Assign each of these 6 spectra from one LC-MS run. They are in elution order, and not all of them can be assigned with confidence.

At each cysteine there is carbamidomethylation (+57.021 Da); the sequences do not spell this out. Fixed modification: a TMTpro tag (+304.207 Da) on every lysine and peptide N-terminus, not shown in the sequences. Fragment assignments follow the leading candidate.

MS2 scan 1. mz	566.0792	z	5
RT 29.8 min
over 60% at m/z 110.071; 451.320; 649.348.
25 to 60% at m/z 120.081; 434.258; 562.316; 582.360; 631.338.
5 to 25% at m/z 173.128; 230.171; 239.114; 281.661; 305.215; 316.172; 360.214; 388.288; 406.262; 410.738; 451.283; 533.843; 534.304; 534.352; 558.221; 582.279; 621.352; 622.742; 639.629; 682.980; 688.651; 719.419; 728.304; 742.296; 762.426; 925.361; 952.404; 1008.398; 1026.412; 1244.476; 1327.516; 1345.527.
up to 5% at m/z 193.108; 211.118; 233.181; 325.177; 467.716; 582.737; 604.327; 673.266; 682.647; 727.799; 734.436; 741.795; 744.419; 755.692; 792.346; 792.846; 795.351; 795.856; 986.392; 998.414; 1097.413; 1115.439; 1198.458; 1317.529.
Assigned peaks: 110.071 is imm. H; 120.081 is imm. F; 211.118 is int TH-CO; 239.114 is int TH; 305.215 is whole tag; 360.214 is y3++; 406.262 is a1+; 410.738 is y4++; 434.258 is b1+; 451.320 is y1+; 562.316 is b2+; 582.279 is y11+++; 582.360 is y2+; 621.352 is a3+; 631.338 is b3-H2O+; 639.629 is y13+++; 649.348 is b3+; 688.651 is y14+++; 719.419 is y3+; 734.436 is a4+; 744.419 is b4-H2O+; 762.426 is b4+
Matches:
1) EQSIFGDHRDEEEETHMK at M+1 | 99%
Intensity explained: 73% | Organism: Homo sapiens

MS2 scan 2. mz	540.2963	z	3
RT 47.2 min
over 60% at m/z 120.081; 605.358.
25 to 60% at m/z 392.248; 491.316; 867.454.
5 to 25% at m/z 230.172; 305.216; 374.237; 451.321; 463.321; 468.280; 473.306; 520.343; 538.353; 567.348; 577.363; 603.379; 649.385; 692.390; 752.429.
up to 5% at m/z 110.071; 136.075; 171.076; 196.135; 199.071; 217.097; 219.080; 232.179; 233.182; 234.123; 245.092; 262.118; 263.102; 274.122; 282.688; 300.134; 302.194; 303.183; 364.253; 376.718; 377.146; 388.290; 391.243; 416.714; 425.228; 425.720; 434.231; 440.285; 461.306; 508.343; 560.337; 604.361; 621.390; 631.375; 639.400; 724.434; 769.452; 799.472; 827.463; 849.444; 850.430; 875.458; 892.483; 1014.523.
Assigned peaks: 120.081 is imm. F; 217.097 is int FD[Dehydrated]-CO; 234.123 is int NF-CO; 245.092 is int FD[Dehydrated]; 262.118 is int NF; 305.216 is whole tag; 364.253 is a1+; 376.718 is y4-H2O++; 392.248 is b1+; 425.228 is y5-H2O++; 425.720 is y5-NH3++; 434.231 is y5++; 451.321 is y1+; 463.321 is a2+; 473.306 is b2-H2O+; 491.316 is b2+; 520.343 is y2-H2O+; 538.353 is y2+; 577.363 is a3+; 605.358 is b3+; 621.390 is y3-H2O+; 639.400 is y3+; 724.434 is a4+; 752.429 is b4+; 849.444 is b5+; 850.430 is y5-NH3+; 867.454 is y5+; 1014.523 is y6+
Matches:
1) SVNFD[Dehydrated]MTSK | 85%
2) SVNFDMT[Dehydrated]SK | 5%
Intensity explained: 76% | Organism: Homo sapiens

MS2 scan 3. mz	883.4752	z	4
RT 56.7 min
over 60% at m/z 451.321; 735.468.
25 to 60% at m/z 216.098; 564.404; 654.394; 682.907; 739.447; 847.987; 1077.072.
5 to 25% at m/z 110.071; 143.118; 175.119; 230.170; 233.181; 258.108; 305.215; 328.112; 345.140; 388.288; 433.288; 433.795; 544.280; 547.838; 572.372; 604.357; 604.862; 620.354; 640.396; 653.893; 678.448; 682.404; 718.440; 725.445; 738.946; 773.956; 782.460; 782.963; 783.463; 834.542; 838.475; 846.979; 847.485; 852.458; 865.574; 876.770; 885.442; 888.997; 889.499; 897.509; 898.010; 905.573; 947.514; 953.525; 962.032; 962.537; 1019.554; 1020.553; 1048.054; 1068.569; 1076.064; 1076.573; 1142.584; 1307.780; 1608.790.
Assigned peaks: 216.098 is int SQ; 258.108 is int QE; 305.215 is whole tag; 345.140 is int TQN[Deamidated]; 433.288 is b2++; 451.321 is y1+; 564.404 is y2+; 604.357 is b5++; 604.862 is b5++ 13C; 653.893 is b6++; 654.394 is b6++ 13C; 678.448 is y3+; 682.404 is b7++; 682.907 is b7++ 13C; 718.440 is y4-NH3+; 735.468 is y4+; 738.946 is b8++; 773.956 is b9-NH3++; 782.460 is b9++; 782.963 is b9++ 13C; 834.542 is y5+; 838.475 is b10-NH3++; 846.979 is b10++; 865.574 is b2+; 888.997 is b11-NH3++; 889.499 is b11-NH3++ 13C; 897.509 is b11++; 898.010 is b11++ 13C; 905.573 is y6+; 1076.064 is b15++
Matches:
1) QKPMNVGLSETQN[Deamidated]GGMSQEAVGNIK | 55%
2) QKPMN[Deamidated]VGLSETQNGGMSQEAVGNIK | 20%
3) QKPMNVGLSETQ[Deamidated]NGGMSQEAVGNIK | 10%
Organism: Homo sapiens

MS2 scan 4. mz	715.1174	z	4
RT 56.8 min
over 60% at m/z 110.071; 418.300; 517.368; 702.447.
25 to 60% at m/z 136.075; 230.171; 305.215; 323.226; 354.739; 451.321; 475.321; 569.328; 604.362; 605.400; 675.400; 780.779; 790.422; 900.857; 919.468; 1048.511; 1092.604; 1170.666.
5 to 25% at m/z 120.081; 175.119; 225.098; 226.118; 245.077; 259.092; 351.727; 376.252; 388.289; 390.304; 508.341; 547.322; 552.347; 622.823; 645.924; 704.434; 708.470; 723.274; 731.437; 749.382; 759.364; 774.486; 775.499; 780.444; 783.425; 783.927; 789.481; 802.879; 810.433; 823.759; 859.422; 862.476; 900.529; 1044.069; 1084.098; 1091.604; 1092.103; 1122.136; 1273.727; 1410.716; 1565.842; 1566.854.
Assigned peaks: 110.071 is imm. H; 136.075 is imm. Y; 305.215 is whole tag; 351.727 is y4++; 376.252 is b1+; 451.321 is y1+; 475.321 is b2+; 508.341 is y2+; 604.362 is b3+; 605.400 is y3+; 675.400 is b4+; 702.447 is y4+; 789.481 is y5+; 790.422 is b5+; 919.468 is b6+; 1048.511 is b7+
Matches:
1) AVEADEELTVAYGYDHSPPGK at M+1 | 99%
Intensity explained: 39% | Organism: Homo sapiens

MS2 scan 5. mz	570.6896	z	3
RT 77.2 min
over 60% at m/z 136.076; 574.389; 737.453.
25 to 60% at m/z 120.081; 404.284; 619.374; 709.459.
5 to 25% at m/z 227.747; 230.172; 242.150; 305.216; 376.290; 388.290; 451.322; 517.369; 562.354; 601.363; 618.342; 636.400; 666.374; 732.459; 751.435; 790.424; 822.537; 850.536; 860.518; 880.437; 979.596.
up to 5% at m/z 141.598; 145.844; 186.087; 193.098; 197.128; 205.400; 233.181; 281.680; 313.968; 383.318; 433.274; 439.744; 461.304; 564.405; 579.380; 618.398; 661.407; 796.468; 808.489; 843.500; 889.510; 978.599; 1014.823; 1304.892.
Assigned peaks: nothing assigned
Matches: not identified

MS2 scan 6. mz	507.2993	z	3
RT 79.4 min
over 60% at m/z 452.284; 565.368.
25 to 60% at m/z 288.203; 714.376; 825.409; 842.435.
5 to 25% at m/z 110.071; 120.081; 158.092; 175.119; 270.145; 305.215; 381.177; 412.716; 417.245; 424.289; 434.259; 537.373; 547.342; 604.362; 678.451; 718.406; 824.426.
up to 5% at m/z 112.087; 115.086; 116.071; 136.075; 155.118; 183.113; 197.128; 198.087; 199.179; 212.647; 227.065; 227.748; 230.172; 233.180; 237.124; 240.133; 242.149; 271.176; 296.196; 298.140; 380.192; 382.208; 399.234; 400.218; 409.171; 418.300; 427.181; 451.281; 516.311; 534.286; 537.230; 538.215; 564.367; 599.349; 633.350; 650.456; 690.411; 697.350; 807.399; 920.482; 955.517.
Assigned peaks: 112.087 is imm. R-NH3; 120.081 is imm. F; 155.118 is int T[Dehydrated]V-CO; 158.092 is y1-NH3+; 175.119 is y1+; 183.113 is int T[Dehydrated]V; 242.149 is int LQ; 271.176 is y2-NH3+; 288.203 is y2+; 298.140 is int DT[Dehydrated]V; 305.215 is whole tag; 399.234 is y3-H2O+; 400.218 is y3-NH3+; 412.716 is y7-H2O++; 417.245 is y3+; 424.289 is a1+; 427.181 is int DT[Dehydrated]VE; 452.284 is b1+; 516.311 is y4+; 537.373 is a2+; 565.368 is b2+; 599.349 is y5+; 650.456 is a3+; 678.451 is b3+; 697.350 is y6-NH3+; 714.376 is y6+; 824.426 is y7-H2O+; 825.409 is y7-NH3+; 842.435 is y7+; 955.517 is y8+
Matches:
1) FLLQDT[Dehydrated]VELR | 80%
2) FLLQD[Dehydrated]TVELR | 10%
Organism: Homo sapiens

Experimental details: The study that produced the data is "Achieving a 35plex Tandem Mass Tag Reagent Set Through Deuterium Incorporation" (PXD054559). This sample is of Homo sapiens origin. Sample conditions: material: cells. The proteins had been digested by trypsin. MS/MS fragmentation: HCD.